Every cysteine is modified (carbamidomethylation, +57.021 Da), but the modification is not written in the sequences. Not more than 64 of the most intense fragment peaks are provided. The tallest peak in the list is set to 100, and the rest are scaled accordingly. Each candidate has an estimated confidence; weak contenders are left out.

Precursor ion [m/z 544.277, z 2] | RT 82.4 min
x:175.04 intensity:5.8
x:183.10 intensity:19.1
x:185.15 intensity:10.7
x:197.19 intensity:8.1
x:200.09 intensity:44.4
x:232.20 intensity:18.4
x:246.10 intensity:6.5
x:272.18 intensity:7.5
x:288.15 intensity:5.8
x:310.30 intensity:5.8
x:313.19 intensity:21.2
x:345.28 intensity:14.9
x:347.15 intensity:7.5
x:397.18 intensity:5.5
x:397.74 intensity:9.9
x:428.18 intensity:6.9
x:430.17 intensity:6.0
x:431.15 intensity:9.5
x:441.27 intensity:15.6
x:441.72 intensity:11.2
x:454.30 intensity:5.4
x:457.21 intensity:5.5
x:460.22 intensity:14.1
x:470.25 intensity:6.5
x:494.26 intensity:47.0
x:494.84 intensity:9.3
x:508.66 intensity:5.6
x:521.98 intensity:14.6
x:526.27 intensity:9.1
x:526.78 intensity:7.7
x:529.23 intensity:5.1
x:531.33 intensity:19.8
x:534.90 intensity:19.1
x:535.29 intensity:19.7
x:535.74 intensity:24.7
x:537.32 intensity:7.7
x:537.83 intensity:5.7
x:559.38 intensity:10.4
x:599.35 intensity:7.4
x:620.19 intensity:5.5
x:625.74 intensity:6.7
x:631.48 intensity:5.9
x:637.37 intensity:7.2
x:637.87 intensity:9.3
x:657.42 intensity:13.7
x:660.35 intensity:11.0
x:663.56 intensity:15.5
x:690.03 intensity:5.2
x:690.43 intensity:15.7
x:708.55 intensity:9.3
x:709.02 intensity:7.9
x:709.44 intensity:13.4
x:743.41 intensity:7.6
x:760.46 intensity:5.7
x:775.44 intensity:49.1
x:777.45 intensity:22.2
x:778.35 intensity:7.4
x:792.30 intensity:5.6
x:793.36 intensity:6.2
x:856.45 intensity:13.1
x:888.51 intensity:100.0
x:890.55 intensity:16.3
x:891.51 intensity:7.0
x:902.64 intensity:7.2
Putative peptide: AQLDEWLGR
Estimated confidence: near certain
Matched intensity: 41% | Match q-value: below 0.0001 | Observed mass: 1086.539 Da | Order not fixed by the main ion series: A1-Q2
Peak assignments: y1 175.04; b2-NH3 183.10; b2 200.09; y2 232.20; b3 313.19; y3 345.28; b4 428.18; y4 531.33; prec-H2O^2 535.29; y5 660.35; b6 743.41; y6 775.44; b7 856.45; y7 888.51

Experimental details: Origin (species): Prymnesium parvum. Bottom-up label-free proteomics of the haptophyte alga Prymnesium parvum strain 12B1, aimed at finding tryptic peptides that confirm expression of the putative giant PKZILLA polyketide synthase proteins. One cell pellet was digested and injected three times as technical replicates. The sample: strain: 12B1; material: lyophilized cell pellet; extract: tryptic peptides (urea/SDS lysate). Proteolytic enzyme: trypsin. The spectra come from Orbitrap Fusion, and fragmentation was by CID. Fragment m/z values are accurate only to about 0.5.